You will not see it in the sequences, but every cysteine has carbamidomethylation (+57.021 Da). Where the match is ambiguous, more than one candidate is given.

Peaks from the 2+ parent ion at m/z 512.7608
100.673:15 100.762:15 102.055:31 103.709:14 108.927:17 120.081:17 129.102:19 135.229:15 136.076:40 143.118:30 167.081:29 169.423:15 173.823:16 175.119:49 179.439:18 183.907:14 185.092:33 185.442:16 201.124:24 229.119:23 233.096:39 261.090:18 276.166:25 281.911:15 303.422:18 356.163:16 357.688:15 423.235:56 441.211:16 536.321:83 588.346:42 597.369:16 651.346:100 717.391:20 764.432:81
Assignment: EMLDLFTR
Estimated confidence: almost certain
Lower-ranked matches: n/a
PTMs: none | Explained intensity: 56% | Cleavages seen: 6 of 7 | Protein match: Thioesterase TesA (tesA, P9WQD5) | Protein positions: 150-157 | Measured neutral mass: 1023.507 Da
Annotated peaks: [(651.346, "y5"), (536.321, "y4"), (764.432, "y6"), (423.235, "y3"), (175.119, "y1"), (233.096, "a2"), (102.055, "a1"), (276.166, "y2"), (201.124, "internal-LD-CO"), (229.119, "internal-LD"), (261.090, "b2"), (120.081, "F immonium"), (356.163, "b3-H2O")]

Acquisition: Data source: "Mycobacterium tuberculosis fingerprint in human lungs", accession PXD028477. The study's record names Homo sapiens and Mycobacterium tuberculosis H37Rv. Sample conditions: material: exhaled breath condensate; extract: total protein, trypsin digest. Protein cleavage by trypsin. Spectra were acquired on Q Exactive HF-X.